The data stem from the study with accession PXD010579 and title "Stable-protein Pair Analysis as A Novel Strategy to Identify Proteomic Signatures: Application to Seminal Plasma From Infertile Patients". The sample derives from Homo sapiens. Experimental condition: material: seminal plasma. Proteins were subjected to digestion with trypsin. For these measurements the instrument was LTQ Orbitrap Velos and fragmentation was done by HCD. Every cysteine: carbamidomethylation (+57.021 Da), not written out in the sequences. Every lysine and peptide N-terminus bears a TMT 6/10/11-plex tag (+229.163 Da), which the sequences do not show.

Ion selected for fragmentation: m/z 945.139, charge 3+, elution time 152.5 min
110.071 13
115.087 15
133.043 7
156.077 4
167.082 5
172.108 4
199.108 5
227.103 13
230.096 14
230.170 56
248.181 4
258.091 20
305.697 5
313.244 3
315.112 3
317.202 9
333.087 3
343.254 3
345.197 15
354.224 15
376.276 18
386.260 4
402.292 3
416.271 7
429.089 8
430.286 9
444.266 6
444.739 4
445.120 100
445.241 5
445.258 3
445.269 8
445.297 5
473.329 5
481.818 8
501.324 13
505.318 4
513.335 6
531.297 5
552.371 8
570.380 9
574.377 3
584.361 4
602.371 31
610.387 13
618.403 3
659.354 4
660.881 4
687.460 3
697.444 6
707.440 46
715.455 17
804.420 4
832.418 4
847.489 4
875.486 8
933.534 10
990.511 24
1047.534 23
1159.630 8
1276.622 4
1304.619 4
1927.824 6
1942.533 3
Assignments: y1 at 156.077 | y2 at 513.335 | y3 at 610.387 | y3++ at 305.697 | y4 at 707.440 | y4++ at 354.224 | y6 at 933.534 | y8 at 1159.630 | b1 at 317.202 | b2 at 430.286 | b3 at 501.324 | b4 at 602.371 | b5 at 715.455 | b6 at 875.486 | b7 at 990.511 | b8 at 1047.534 | b10 at 1304.619 | b4-H2O at 584.361 | b5-H2O at 697.444 | a2 at 402.292 | a3 at 473.329 | a4 at 574.377 | a5 at 687.460 | a6 at 847.489 | a10 at 1276.622 | internal PE-CO at 199.108 | internal PE at 227.103 | internal PC-CO at 230.096 | internal PC at 258.091 | internal GPC at 315.112 | internal CDG at 333.087 | internal PPK at 552.371 | imm. H at 110.071 | imm. C(cam) at 133.043 | tag ion at 230.170
Top hit: SLATLCDGPCPCLPEPEPPKH
Match confidence: 0.99
Alternatives: n/a
PTMs: only the fixed ones
Molecular formula: C117[13C]8H199N29[15N]2O37S3
Bonds covered: 15 of 20
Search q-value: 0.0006
Observed mass: 2832.395 Da
Cleavage: one end was not made by the enzyme
Residues whose order the peaks leave open: P9-C10, P11-L13, P14-E15, P16-E17